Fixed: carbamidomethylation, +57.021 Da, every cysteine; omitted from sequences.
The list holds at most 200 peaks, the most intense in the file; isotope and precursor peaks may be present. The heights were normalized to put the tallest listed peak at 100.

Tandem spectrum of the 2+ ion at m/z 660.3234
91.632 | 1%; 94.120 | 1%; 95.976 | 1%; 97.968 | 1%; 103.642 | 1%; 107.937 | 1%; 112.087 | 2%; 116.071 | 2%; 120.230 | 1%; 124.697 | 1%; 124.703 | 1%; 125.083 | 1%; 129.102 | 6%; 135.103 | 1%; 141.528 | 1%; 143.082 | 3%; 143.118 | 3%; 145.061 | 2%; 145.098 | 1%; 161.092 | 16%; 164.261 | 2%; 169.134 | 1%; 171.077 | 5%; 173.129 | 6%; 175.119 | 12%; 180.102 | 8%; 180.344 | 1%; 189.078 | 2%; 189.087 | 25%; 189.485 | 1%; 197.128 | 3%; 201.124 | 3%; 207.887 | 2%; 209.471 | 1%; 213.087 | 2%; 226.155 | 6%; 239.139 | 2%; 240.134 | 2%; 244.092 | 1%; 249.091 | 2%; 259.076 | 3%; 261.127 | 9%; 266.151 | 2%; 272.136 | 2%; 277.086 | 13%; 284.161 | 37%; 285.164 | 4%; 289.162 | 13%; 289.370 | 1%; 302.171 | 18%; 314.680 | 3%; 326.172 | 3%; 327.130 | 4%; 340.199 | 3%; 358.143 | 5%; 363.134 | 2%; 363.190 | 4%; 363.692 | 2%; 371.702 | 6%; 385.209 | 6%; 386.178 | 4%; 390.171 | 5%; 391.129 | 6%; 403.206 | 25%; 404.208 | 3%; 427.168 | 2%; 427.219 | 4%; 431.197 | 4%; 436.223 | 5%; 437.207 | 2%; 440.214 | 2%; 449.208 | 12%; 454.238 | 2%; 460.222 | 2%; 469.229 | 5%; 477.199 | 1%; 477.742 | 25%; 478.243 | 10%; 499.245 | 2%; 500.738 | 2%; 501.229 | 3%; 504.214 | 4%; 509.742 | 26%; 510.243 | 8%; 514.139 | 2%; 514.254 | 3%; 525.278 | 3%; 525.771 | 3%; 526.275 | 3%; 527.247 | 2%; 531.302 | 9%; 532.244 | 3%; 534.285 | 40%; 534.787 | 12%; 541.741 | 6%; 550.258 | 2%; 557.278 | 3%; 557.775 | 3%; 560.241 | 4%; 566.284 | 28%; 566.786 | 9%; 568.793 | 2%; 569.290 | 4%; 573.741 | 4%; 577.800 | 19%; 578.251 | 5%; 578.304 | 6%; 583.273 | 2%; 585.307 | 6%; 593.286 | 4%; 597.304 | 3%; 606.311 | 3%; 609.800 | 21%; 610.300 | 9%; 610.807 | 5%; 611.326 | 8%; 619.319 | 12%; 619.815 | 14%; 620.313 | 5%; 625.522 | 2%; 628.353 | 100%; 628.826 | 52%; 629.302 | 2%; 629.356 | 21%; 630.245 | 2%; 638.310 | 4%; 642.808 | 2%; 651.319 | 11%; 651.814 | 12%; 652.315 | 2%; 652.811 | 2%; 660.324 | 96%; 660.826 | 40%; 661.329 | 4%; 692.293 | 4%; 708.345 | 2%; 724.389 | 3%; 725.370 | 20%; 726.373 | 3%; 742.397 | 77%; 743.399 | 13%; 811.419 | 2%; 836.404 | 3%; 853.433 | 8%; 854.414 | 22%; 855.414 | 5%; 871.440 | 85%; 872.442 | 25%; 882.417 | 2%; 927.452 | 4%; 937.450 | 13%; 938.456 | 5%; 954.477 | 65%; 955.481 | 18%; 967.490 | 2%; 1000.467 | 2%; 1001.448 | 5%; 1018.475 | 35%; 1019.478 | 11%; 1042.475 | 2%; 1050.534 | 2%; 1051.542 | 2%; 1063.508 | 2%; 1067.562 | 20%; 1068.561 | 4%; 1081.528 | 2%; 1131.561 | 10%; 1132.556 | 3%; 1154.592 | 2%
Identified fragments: y1 at 175.119; y2 at 289.162; y3 at 403.206; y4 at 531.302; y5 at 628.353; y5(2+) at 314.680; y6 at 742.397; y6(2+) at 371.702; y7 at 871.440; y7(2+) at 436.223; y8 at 1018.475; y8(2+) at 509.742; y9 at 1131.561; y9(2+) at 566.284; y10(2+) at 609.800; b2 at 189.087; b3 at 302.171; b4 at 449.208; b5 at 578.251; b6 at 692.293; y2-17 at 272.136; y3-17 at 386.178; y5-17 at 611.326; y6-17 at 725.370; y6-17(2+) at 363.190; y7-18 at 853.433; y7-17 at 854.414; y7-18(2+) at 427.219; y8-64 at 954.477; y8-18 at 1000.467; y8-17 at 1001.448; y8-64(2+) at 477.742; y8-18(2+) at 500.738; y8-17(2+) at 501.229; y9-64 at 1067.562; y9-64(2+) at 534.285; y9-18(2+) at 557.278; y10-64 at 1154.592; y10-64(2+) at 577.800; b2-18 at 171.077; b3-18 at 284.161; b4-64 at 385.209; b4-18 at 431.197; b5-64 at 514.254; b5-18 at 560.241; b9-64 at 967.490; b10-64 at 1081.528; a2 at 161.092; a5 at 550.258; precursor-18(2+) at 651.319; precursor-17(2+) at 651.814; precursor(2+) at 660.324; internal SL-28 at 173.129; internal SL at 201.124; internal PK at 226.155; internal EN at 244.092; internal M[Oxidation]E-28 at 249.091; internal M[Oxidation]E-18 at 259.076; internal LM[Oxidation] at 261.127; internal M[Oxidation]E at 277.086; internal NPK at 340.199; internal LM[Oxidation]E at 390.171; internal M[Oxidation]EN at 391.129; internal NPKN at 454.238; internal SLM[Oxidation]E at 477.199; internal LM[Oxidation]EN at 504.214; immonium R-17 at 112.087; b3-18 M+1 at 285.164; y6-17(2+) M+1 at 363.692; y3 M+1 at 404.208; y8-64(2+) M+1 at 478.243; y8(2+) M+1 at 510.243; y9-64(2+) M+1 at 534.787; y9-18(2+) M+1 at 557.775; y9(2+) M+1 at 566.786; y10-64(2+) M+1 at 578.304; y10(2+) M+1 at 610.300; y10(2+) M+2 at 610.807; y5 M+1 at 629.356; precursor-17(2+) M+1 at 652.315; precursor-17(2+) M+2 at 652.811; precursor(2+) M+1 at 660.826; precursor(2+) M+2 at 661.329; y6-17 M+1 at 726.373; y6 M+1 at 743.399; y7-17 M+1 at 855.414; y7 M+1 at 872.442; y8-64 M+1 at 955.481; y8 M+1 at 1019.478; y9-64 M+1 at 1068.561; y9 M+1 at 1132.556
Leading candidate: TSLM[Oxidation]ENPKNNR, very high, 99%
Theoretical neutral mass: 1318.6299 Da
Mass error: +1.7 ppm
Share of listed intensity explained: 82%

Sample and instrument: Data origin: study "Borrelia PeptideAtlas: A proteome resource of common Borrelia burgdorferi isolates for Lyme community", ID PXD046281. Biological source: Borreliella burgdorferi. Sample details: run type: fraction series; strain: B31-5A4; extract: total proteome, high pH reversed-phase fractionation; fraction: fraction 13.